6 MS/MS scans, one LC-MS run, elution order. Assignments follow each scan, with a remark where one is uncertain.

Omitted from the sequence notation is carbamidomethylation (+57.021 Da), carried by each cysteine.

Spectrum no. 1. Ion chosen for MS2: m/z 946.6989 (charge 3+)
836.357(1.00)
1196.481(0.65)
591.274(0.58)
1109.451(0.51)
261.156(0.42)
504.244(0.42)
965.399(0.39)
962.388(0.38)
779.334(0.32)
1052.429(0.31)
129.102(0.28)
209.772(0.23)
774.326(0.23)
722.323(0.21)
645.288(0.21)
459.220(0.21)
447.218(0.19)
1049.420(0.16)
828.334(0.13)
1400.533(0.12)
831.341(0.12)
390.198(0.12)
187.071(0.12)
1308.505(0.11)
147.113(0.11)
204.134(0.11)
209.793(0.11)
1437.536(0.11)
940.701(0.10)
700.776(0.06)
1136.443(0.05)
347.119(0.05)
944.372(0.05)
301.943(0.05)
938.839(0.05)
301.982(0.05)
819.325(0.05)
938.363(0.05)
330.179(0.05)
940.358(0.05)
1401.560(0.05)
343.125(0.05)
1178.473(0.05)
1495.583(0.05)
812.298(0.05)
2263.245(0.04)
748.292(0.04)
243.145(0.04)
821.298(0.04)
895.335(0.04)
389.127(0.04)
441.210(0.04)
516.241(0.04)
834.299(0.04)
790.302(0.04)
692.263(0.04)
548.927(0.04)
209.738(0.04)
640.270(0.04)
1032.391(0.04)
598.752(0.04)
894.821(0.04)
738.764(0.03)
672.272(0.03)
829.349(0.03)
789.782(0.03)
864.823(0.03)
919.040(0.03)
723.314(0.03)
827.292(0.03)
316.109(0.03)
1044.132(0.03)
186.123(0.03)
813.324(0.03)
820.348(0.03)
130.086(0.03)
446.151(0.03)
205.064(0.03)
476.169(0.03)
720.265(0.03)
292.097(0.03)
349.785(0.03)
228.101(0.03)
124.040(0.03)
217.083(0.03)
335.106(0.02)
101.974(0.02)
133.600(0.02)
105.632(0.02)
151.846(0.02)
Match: GGKSEGEEGMSSGDEGM[+15.9949]SGSEGGMSGGEGGK at M+1 [very high]
Chemical formula: C105H169N33O53S3; Intensity explained: 84%; Bonds covered: 27 of 30
Fragment annotation: y1-H2O (129.102); y1-NH3 (130.086); y1 (147.113); y2-H2O (186.123); internal-EG (187.071); y2 (204.134); internal-GM[+15.9949] (205.064); internal-SE (217.083); b3 (243.145); y3 (261.156); internal-GM[+15.9949]S (292.097); b4 (330.179); internal-SSGD (347.119); internal-SGDE (389.127); y4 (390.198); b5-H2O (441.210); y5 (447.218); b5 (459.220); y6 (504.244); b6 (516.241); y7 (591.274); y14++ (598.752); b7 (645.288); y15++ (672.272); y16-NH3++ (692.263); y16++ (700.776); y8 (722.323); b8 (774.326); y9 (779.334); b17-H2O++ (812.298); b9-H2O (813.324); y10-NH3 (819.325); b17++ (821.298); b9 (831.341); y10 (836.357); b18++ (864.823); y20++ (894.821); y21++ (938.363); parent-H2O+++ (940.358); parent-NH3+++ (940.701); b10-H2O (944.372); b10 (962.388); y11 (965.399); y23++ (1032.391); b11 (1049.420); y12 (1052.429); y13 (1109.451); b12 (1136.443); y14-H2O (1178.473); y14 (1196.481); b14 (1308.505); y16 (1400.533); b15 (1437.536)

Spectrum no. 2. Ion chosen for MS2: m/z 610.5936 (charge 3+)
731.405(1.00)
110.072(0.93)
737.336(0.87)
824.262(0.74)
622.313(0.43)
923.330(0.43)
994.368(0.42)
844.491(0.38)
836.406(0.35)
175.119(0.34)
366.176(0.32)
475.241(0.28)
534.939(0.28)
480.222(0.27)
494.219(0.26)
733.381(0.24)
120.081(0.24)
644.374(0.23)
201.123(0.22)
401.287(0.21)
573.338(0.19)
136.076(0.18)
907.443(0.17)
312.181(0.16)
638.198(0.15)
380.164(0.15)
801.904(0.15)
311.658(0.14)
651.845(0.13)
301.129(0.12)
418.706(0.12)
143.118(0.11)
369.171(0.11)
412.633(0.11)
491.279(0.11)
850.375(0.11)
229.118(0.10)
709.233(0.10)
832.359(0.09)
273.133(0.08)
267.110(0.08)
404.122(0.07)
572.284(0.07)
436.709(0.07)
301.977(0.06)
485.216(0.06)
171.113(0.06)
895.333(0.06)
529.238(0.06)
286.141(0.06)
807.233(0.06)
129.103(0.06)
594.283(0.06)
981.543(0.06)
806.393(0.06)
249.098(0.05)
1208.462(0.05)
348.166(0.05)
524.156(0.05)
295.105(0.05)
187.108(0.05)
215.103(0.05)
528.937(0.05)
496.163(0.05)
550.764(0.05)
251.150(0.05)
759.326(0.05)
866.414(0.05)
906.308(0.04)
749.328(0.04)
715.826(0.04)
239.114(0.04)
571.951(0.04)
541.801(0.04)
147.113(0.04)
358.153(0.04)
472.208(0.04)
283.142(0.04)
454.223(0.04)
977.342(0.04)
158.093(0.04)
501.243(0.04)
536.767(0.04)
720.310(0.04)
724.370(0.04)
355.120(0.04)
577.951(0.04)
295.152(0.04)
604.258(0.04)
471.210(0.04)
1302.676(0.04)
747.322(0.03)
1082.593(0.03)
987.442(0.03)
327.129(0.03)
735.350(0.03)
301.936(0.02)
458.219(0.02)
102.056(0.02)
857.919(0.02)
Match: CENHN[-17.0265]ADVAVDFYHR [low]; alternatively CEN[-17.0265]HNADVAVDFYHR [very low]
Too few site-determining ions to place the modification firmly.
Fragment annotation (first sequence): imm. E (102.056); imm. H (110.072); imm. F (120.081); imm. Y (136.076); internal-VA-CO (143.118); y1-NH3 (158.093); internal-VA (171.113); y1 (175.119); internal-DV-CO (187.108); internal-DV (215.103); internal-YH-CO (273.133); internal-ADV (286.141); y2-NH3 (295.152); internal-YH (301.129); y4++ (311.658); y2 (312.181); b6++ (355.120); y5++ (369.171); b3 (404.122); b7++ (412.633); y6++ (418.706); y7++ (454.223); y3-NH3 (458.219); y3 (475.241); b4-NH3 (524.156); y4 (622.313); b5 (638.198); b6 (709.233); y5-NH3 (720.310); y5 (737.336); b7-NH3 (807.233); b7 (824.262); y6 (836.406); a8 (895.333); b8-NH3 (906.308); y7 (907.443); b8 (923.330); b9-NH3 (977.342); b9 (994.368); b11 (1208.462)

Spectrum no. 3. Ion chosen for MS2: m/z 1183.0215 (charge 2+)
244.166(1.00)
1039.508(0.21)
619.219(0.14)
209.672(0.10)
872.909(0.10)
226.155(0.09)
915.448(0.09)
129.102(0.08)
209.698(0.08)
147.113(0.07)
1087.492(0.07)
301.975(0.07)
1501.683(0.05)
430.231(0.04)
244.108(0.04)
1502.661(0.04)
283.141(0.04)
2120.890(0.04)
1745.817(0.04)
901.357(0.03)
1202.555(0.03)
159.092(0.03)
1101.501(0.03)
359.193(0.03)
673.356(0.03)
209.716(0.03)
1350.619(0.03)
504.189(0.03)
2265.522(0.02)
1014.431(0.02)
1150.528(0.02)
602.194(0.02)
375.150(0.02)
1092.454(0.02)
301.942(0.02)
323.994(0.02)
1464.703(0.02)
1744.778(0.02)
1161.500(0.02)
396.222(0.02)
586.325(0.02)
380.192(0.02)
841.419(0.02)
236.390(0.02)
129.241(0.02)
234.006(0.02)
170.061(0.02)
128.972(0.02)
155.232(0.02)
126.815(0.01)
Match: WGMEDPGQLM[+15.9949]TGEGNASGVADPK at M+2 [very high]
Chemical formula: C98H151N27O37S2; Intensity explained: 65%; Bonds covered: 15 of 22
Fragment annotation: y1-H2O (129.102); y1 (147.113); imm. W (159.092); y2-H2O (226.155); b2 (244.108); y2 (244.166); internal-PGQ (283.141); y3 (359.193); b3 (375.150); internal-PGQL (396.222); y4 (430.231); b4 (504.189); y6 (586.325); b5 (619.219); y7 (673.356); y9-NH3 (841.419); y18++ (872.909); b8 (901.357); y10 (915.448); b9 (1014.431); y12 (1101.501); y13 (1202.555)

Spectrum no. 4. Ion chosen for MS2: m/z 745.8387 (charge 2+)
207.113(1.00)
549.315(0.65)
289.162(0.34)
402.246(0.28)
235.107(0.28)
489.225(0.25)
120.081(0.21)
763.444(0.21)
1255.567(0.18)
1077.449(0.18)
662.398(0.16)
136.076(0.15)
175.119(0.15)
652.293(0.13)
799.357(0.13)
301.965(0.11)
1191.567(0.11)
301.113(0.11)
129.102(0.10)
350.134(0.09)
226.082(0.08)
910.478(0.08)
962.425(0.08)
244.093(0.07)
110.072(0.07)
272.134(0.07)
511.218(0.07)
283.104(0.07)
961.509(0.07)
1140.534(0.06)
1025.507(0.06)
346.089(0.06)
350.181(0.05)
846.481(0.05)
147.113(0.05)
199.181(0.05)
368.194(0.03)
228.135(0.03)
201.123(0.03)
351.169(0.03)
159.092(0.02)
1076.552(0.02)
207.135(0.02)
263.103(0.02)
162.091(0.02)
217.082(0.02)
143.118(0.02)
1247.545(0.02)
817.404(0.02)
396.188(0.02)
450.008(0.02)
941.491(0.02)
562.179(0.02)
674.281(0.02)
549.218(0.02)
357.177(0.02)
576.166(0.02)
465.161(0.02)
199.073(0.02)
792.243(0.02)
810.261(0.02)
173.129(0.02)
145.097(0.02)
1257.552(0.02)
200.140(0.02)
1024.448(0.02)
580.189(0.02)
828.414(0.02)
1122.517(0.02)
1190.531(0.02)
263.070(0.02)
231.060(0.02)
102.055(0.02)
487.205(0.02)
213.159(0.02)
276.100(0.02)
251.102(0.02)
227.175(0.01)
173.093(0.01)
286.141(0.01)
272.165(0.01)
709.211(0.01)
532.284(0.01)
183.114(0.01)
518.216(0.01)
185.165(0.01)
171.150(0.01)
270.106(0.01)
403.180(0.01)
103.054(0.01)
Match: SFDDDM[+15.9949]TIFINR at M+1 [very high]
Chemical formula: C64H96N16O23S; Intensity explained: 63%; Bonds covered: 10 of 11
Fragment annotation: imm. F (120.081); y1 (175.119); internal-IN-CO (200.140); a2 (207.113); internal-IN (228.135); internal-DD (231.060); b2 (235.107); internal-DM[+15.9949] (263.070); internal-FD (263.103); y2-NH3 (272.134); y2 (289.162); internal-DDD (346.089); b3 (350.134); y3 (402.246); b4 (465.161); y4-NH3 (532.284); y4 (549.315); b5-H2O (562.179); b5 (580.189); y5 (662.398); b6-H2O (709.211); y6 (763.444); b7-H2O (810.261); y7-CH4SO (846.481); y7 (910.478); y8-CH4SO (961.509); y8 (1025.507); y9-H2O (1122.517); y9 (1140.534); y10-CH4SO (1191.567); y10 (1255.567)

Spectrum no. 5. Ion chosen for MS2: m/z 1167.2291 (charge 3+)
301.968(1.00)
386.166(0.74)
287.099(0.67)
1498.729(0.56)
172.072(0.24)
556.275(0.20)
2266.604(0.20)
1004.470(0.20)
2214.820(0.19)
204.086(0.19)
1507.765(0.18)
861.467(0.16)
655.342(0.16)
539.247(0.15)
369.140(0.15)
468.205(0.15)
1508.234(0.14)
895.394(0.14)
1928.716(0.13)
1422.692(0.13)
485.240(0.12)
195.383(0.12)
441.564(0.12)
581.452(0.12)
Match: NGDVVAVTGDGTNDAPALHEADIGLSM[+15.9949]GISGTEVAK at M+2 [low]; alternatively NGDVVAVTGDGTN[+0.9840]DAPALHEADIGLSM[+15.9949]GISGTEVAK at M+1 [very low]
Either deamidation, or the instrument picked a heavier isotope.
Fragment annotation (first sequence): b2 (172.072); b3 (287.099); b4-NH3 (369.140); b4 (386.166); b5-NH3 (468.205); b5 (485.240); b6-NH3 (539.247); b6 (556.275); b7 (655.342); y9 (861.467)

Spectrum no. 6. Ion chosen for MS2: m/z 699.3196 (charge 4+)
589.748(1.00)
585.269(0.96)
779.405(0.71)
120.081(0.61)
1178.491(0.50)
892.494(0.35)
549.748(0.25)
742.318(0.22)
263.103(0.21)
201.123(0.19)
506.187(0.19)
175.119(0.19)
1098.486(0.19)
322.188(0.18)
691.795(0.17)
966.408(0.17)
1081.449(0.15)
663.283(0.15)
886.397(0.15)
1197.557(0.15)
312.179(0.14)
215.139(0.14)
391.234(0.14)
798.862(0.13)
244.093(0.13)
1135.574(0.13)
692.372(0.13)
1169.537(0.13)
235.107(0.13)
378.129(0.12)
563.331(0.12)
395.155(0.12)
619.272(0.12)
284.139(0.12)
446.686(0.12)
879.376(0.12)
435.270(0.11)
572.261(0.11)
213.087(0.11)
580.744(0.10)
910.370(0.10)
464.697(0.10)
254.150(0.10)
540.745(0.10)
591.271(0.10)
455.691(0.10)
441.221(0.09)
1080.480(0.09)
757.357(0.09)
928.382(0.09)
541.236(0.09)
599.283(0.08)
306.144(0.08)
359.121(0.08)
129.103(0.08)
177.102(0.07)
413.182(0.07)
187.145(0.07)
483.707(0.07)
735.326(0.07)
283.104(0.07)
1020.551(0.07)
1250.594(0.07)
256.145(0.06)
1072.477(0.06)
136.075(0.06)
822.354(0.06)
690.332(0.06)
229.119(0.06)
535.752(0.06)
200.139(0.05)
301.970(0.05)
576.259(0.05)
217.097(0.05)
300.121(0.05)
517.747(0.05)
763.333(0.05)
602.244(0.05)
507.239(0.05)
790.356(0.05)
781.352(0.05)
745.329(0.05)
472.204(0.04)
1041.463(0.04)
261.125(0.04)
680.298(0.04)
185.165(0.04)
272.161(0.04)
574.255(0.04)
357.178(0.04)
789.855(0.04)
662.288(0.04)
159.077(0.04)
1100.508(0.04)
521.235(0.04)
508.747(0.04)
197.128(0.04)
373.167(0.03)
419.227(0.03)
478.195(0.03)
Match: EGENHLTM[+15.9949]LGVLTGFPDSGSYMEHR at M+1 [very high]
Chemical formula: C119H181N33O41S2; Intensity explained: 53%; Bonds covered: 19 of 24
Fragment annotation: imm. F (120.081); imm. Y (136.075); a2 (159.077); y1 (175.119); internal-LT-CO (187.145); internal-LT-H2O (197.128); internal-PD (213.087); internal-LT (215.139); internal-EN (244.093); internal-LTG-H2O (254.150); internal-M[+15.9949]L (261.125); internal-LTG (272.161); internal-PDS (300.121); internal-TGF (306.144); y2 (312.179); internal-SGSY (395.155); internal-LTGF (419.227); y3 (441.221); b8-H2O++ (455.691); b8++ (464.697); y8++ (483.707); b9++ (521.235); b10-H2O++ (540.745); b10-NH3++ (541.236); b10++ (549.748); y4 (572.261); y10-H2O++ (580.744); y10++ (589.748); b11++ (599.283); b6-H2O (662.288); y11++ (663.283); b6 (680.298); y12++ (691.795); y5 (735.326); y13++ (742.318); b7-H2O (763.333); b7 (781.352); y14-H2O++ (789.855); y14-NH3++ (790.356); y14++ (798.862); y6 (822.354); y7 (879.376); b8-H2O (910.370); b8 (928.382); y8 (966.408); b9 (1041.463); b10-H2O (1080.480); y9 (1081.449); b10 (1098.486); y10 (1178.491); b11 (1197.557)

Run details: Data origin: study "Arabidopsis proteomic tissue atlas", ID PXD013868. The material is from Arabidopsis thaliana. Recorded for this sample: strain: Columbia-0; genotype: wild type. The protease here was trypsin. Fragmentation was carried out by HCD, with Q Exactive HF as the instrument.